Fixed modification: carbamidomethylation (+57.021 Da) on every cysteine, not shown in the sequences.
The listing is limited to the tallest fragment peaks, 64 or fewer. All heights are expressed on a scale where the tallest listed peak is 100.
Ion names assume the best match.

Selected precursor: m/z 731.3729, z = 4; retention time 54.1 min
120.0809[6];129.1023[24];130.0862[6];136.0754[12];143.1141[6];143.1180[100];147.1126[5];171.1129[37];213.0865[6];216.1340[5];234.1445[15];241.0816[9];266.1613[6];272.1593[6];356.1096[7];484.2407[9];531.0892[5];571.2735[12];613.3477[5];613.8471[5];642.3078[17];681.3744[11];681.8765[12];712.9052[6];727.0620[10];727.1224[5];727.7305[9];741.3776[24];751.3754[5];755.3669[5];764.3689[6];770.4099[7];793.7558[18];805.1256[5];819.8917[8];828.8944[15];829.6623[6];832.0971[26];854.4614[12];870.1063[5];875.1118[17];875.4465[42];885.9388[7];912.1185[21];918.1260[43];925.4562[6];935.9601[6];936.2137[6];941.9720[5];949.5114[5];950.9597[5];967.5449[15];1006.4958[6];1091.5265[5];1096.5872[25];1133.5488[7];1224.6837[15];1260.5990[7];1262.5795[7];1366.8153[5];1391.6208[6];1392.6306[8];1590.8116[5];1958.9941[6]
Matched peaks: 120.0809 (Imm-F), 129.1023 (y1-H2O), 130.0862 (y1-NH3), 136.0754 (Imm-Y), 143.1180 (a2), 147.1126 (y1), 171.1129 (b2), 216.1340 (y2-H2O), 234.1445 (y2), 266.1613 (internal HK), 272.1593 (a3), 484.2407 (y4), 571.2735 (y5), 642.3078 (y6), 681.3744 (y12++), 681.8765 (y12++ isotope), 727.0620 (y20+++), 727.1224 (parent-NH3++++), 741.3776 (y7), 793.7558 (y22+++), 832.0971 (y23+++), 854.4614 (y8), 875.1118 (y24+++), 875.4465 (y24+++ isotope), 918.1260 (y25+++), 967.5449 (y9), 1096.5872 (y10), 1224.6837 (y11)
Match: GLEEDAEGLRAFAAMHKELIVASSYSK
How sure: confident, 99%
PTMs: none; Calculated mass: 2921.4593 Da; Precursor mass error: +1.1 ppm; Share of listed intensity explained: 69%; Protein match: Aspartate aminotransferase (aspC, P00509); Protein positions: 220-246; Protein's organism: Escherichia coli

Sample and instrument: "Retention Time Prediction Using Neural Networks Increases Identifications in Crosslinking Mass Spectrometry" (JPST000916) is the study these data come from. Sample organism: Escherichia coli. The proteins were cleaved with trypsin. Measured on Q Exactive.